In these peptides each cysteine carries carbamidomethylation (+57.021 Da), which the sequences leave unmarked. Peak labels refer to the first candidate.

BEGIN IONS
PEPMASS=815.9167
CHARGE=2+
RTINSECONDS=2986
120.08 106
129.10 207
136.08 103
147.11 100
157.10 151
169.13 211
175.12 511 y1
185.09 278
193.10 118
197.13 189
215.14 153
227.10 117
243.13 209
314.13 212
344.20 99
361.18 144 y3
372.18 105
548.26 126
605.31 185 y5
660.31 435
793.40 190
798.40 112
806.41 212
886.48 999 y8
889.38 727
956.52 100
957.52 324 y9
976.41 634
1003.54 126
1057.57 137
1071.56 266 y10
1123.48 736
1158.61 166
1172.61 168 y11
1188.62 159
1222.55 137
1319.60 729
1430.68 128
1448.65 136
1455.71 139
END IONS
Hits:
* VTSGNTNAPAIMIGER [almost certain]
Modifications: none | Elemental formula: C67H115N21O24S | Calculated mass: 1629.8145 Da | Precursor mass error: +2.7 ppm | Explained intensity: 26% | Bond coverage: 7 of 15 | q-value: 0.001 | Neutral mass: 1629.819 Da | Order not fixed by the main ion series: V1-N5, P9-I11, M12-I13, G14-E15
Further peaks fit a co-eluting peptide: SPEPVFSPEDNVCR/2 at m/z 816.87, with b2 185.09, b3 314.13, y4 548.26, y7 889.38, y8 976.41, y9 1123.48, y10 1222.55, y11 1319.60, y12 1448.65

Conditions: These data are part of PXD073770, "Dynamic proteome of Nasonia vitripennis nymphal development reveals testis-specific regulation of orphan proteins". Source species: Nasonia vitripennis. Enzyme used for proteolysis: trypsin. What were the spectra measured on? Q Exactive HF.